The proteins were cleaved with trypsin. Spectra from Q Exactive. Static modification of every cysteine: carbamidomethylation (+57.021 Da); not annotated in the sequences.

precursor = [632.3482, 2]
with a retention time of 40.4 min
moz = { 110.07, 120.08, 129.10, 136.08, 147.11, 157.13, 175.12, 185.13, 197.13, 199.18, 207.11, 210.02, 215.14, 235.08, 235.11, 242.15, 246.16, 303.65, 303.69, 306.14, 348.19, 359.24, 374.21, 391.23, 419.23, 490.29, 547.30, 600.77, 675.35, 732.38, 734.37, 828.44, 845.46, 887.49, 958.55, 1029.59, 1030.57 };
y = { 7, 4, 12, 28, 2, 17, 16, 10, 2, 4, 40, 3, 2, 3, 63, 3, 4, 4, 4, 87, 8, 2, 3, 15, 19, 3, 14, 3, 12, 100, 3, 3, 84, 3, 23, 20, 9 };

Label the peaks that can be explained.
{"732.38": "y7", "306.14": "b3", "845.46": "y8", "235.11": "b2", "207.11": "a2", "136.08": "imm Y", "958.55": "y9", "1029.59": "y10", "419.23": "b4", "157.13": "internal AI-CO", "175.12": "y1", "391.23": "a4", "547.30": "y5", "185.13": "internal AI", "348.19": "internal YAI", "246.16": "y2", "828.44": "y8-NH3", "359.24": "y3"}

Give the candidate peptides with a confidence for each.
AYAIIGQGMIAR
Match confidence: near certain, 99%

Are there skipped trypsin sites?
No site was missed.